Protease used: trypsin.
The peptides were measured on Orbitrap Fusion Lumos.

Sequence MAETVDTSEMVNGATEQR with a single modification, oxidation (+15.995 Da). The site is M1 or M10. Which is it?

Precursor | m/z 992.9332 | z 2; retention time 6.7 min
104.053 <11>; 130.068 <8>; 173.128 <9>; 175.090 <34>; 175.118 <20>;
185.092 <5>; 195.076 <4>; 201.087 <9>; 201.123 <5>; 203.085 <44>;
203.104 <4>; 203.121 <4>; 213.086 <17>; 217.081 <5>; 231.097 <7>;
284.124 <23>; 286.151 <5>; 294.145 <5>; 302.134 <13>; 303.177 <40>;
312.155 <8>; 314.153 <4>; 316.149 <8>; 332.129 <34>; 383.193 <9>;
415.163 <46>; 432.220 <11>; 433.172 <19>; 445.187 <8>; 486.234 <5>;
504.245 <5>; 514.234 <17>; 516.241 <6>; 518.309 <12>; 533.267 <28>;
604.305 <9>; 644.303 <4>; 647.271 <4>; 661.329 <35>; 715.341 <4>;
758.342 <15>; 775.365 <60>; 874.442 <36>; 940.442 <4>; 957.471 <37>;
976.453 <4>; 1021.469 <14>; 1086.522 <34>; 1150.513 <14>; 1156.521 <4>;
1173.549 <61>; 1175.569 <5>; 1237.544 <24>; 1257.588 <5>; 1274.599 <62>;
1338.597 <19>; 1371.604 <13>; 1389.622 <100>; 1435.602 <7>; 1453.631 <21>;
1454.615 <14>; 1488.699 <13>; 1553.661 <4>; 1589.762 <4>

M10 accounts for b2 at 203.085, b3 at 332.129 and y11 at 1237.544, which M1 cannot do. The site of modification is M10; the peptide is MAETVDTSEM[Oxidation]VNGATEQR.

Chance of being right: 0.99
Fragment annotation:
* 1389.62 = y13-64
* 1274.60 = y12-64
* 1173.55 = y11-64
* 775.37 = y7
* 415.16 = b4-18
* 203.09 = b2
* 303.18 = y2
* 957.47 = y9-64
* 874.44 = y8
* 661.33 = y6
* 332.13 = b3
* 1086.52 = y10-64
* 175.09 = a2
* 533.27 = y4
* 1237.54 = y11
* 284.12 = internal-AET-18
* 1453.63 = y13
* 175.12 = y1
* 1338.60 = y12
* 433.17 = b4
* 213.09 = internal-ET-18
* 514.23 = b5-18
* 758.34 = y7-17
* 1021.47 = y9
* 1150.51 = y10
* 1488.70 = y14-64
* 302.13 = internal-AET
* 104.05 = M immonium
* 432.22 = y3
* 201.09 = internal-AE
* 604.31 = y5
* 173.13 = internal-TV-28
* 316.15 = internal-TVD
* 1435.60 = y13-18
* 231.10 = internal-ET
* 516.24 = y4-17
* 201.12 = internal-TV
* 217.08 = internal-DT
* 286.15 = y2-17
* 1553.66 = b15
* 644.30 = y6-17
* 203.10 = internal-ET-28
* 647.27 = b6